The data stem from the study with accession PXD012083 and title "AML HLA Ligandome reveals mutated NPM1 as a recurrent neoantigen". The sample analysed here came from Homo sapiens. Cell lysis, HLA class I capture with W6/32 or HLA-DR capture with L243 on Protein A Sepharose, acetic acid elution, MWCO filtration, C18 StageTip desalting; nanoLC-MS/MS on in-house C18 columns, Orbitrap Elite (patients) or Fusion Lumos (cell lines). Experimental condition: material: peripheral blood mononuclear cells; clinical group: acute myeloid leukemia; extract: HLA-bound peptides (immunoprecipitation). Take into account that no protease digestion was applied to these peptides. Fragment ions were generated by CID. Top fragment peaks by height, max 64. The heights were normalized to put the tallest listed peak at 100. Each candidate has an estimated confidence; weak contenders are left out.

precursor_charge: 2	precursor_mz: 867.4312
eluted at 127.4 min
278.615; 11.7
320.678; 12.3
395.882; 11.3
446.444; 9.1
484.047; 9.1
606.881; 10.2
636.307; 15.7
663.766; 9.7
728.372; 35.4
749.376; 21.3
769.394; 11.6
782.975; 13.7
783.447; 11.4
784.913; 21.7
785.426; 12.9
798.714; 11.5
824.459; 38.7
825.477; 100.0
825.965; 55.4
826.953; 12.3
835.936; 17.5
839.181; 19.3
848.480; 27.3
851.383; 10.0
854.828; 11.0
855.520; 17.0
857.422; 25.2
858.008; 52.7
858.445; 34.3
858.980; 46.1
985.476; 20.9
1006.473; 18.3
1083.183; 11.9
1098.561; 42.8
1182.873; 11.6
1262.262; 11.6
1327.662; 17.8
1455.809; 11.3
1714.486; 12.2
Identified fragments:
636.307: y5
749.376: y6 +L
1006.473: y8 +EQ
728.372: b6
857.422: b7 +E
985.476: b8 +Q
1098.561: b9 +L
1327.662: b11 +TQ
784.913: b13++ +QL
858.445: precursor-H2O++
Candidates, best first:
1) KEVEELEQLTQQLM[Oxidation] | probable, 90%
Theoretical neutral mass: 1732.8553 Da | Share of listed intensity explained: 30% | Cleavages seen: 6 of 13 | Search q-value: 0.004 | Organism: Homo sapiens